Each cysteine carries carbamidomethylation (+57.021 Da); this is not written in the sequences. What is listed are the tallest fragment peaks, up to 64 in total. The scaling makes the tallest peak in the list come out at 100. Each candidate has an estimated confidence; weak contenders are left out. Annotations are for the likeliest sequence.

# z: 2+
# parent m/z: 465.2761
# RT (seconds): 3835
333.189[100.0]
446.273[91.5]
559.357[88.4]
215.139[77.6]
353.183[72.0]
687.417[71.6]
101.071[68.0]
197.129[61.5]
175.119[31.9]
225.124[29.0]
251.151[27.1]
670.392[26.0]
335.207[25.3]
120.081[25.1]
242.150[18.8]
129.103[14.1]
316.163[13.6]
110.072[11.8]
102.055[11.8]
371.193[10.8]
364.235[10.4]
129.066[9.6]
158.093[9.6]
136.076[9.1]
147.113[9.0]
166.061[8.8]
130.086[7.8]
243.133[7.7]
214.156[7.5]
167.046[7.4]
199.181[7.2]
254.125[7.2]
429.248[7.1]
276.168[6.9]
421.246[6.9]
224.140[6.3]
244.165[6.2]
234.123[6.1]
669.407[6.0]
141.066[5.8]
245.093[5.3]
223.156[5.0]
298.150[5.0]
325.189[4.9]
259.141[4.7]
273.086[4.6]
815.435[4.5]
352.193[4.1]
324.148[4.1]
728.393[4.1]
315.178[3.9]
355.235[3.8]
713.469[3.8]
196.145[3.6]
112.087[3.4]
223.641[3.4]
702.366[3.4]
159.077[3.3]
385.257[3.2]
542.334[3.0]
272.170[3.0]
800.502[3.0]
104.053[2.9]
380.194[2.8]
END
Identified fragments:
m/z 175.12: y1 +R
m/z 276.17: y2 +T
m/z 333.19: y3 +G
m/z 446.27: y4 +I
m/z 223.64: y4++
m/z 559.36: y5 +L
m/z 687.42: y6 +Q
m/z 800.50: y7 +L
m/z 243.13: b2 +EL
m/z 371.19: b3 +Q
m/z 158.09: y1-NH3
m/z 259.14: y2-NH3
m/z 315.18: y3-H2O
m/z 316.16: y3-NH3
m/z 429.25: y4-NH3
m/z 542.33: y5-NH3
m/z 669.41: y6-H2O
m/z 670.39: y6-NH3
m/z 335.21: y6-H2O++
m/z 225.12: b2-H2O
m/z 353.18: b3-H2O
m/z 102.06: a1
m/z 215.14: a2
m/z 141.07: GT-H2O internal
m/z 159.08: GT internal
m/z 214.16: LQ-CO internal
m/z 242.15: LQ internal
m/z 355.24: LQL internal
m/z 101.07: Imm-Q
m/z 112.09: Imm-R-NH3
Assignment: ELQLIGTR
ID confidence: firm, 99%
Alternative assignments: none in contention
Modifications: none
Elemental formula: C40H72N12O13
Explained intensity: 73%
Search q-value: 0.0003
Protein match: Sucrose-6-phosphate hydrolase (BmSuc1, B2DD57)
Order taken from the database: none

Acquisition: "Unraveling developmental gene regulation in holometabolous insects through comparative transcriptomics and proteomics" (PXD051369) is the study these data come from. Organism(s): Bombyx mori. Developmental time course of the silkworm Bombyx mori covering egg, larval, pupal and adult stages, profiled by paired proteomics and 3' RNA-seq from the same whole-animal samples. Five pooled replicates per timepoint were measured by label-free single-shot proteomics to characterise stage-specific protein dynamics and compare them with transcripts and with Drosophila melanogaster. The sample: material: whole animal; time: pupa, day 3 post-pupation; stage: pupa. The enzyme used for digestion was trypsin. Setup: Orbitrap Exploris 480, HCD.